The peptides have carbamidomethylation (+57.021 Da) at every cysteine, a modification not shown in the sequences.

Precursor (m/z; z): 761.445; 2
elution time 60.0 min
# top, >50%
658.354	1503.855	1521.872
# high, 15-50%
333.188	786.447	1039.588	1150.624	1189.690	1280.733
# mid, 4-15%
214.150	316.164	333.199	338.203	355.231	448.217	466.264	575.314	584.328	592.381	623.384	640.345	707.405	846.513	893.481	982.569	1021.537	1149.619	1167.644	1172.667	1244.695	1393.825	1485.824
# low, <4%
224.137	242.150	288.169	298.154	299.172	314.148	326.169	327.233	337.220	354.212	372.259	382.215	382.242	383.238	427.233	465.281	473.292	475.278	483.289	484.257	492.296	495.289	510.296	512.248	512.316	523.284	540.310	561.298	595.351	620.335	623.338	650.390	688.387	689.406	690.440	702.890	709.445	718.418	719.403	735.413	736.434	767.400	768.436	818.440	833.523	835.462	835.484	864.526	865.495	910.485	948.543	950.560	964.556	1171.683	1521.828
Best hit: QLLQGPVKPLDWK
Reliability: confident
Also possible: nothing close
PTMs: none
Calculated monoisotopic mass: 1520.8715 Da
Explained intensity: 68%
Cleavages seen: 11 of 12
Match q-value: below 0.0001
Ion assignments: {"y2": 333.188, "y3": 448.217, "y4": 561.298, "y5": 658.354, "y6": 786.447, "y8": 982.569, "y9": 1039.588, "y10": 1167.644, "y10^2": 584.328, "y11": 1280.733, "y12": 1393.825, "b2": 242.150, "b3": 355.231, "b4": 483.289, "b5": 540.310, "b7": 736.434, "b8": 864.526, "b11": 1189.690, "b11^2": 595.351, "b12^2": 688.387, "y2-17": 316.164, "y5-18": 640.345, "y6-18": 768.436, "y8-18": 964.556, "y10-17": 1150.624, "y10-18^2": 575.314, "b2-18": 224.137, "b3-18": 337.220, "b3-17": 338.203, "b4-18": 465.281, "b4-17": 466.264, "b5-17": 523.284, "b6-17": 620.335, "b7-18": 718.418, "b7-17": 719.403, "b8-18": 846.513, "b11-18": 1171.683, "b11-17": 1172.667, "a3": 327.233, "a5": 512.316, "precursor": 1521.872, "int LQG": 299.172, "int PLD": 326.169, "int GPVK": 382.242, "int PLDW": 512.248}

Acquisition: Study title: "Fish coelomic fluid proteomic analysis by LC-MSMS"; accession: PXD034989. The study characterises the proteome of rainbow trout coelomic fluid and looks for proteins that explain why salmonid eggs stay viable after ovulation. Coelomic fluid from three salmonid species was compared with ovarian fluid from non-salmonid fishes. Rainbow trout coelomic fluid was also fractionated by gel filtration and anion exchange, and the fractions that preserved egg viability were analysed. Digestion was done with trypsin. Mass spectrometer used: timsTOF Pro.